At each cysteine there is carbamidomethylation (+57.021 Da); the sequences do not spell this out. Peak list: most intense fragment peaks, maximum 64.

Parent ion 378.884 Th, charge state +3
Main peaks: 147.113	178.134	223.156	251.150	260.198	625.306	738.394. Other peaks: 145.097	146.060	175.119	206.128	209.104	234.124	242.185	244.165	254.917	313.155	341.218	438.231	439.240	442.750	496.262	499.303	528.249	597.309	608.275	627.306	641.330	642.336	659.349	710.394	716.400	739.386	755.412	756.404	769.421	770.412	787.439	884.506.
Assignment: HIPANRGEIK (confidence 85%); HILNM[Oxidation]LHLK (confidence 10%)
PTMs: none
Theoretical neutral mass: 1133.6305 Da
Explained intensity: 70%
Fragment annotation, taking the likeliest candidate: y1 = 147.113, a2 = 223.156, y2-H2O = 242.185, b2 = 251.150, y2 = 260.198, b8²⁺ = 438.231, int PANR = 439.240, y8²⁺ = 442.750, int PANRG = 496.262, int PANRGE = 625.306, y6 = 716.400, y7-H2O = 769.421, y7-NH3 = 770.412, y7 = 787.439, y8 = 884.506

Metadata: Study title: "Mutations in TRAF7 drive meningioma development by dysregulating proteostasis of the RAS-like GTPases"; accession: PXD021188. The sample comes from Homo sapiens. The study asks how loss of the E3 ubiquitin ligase TRAF7, mutated in meningioma, rewires the proteome of primary meningeal cells. These shotgun proteome runs likely compare TRAF7 knockdown (shTRAF7) with GFP control knockdown (shGFP), in triplicate. Recorded for this sample: material: primary meningeal cells; extract: tryptic digest, total proteome. Digestion of the proteins employed trypsin. MS used: Q Exactive HF.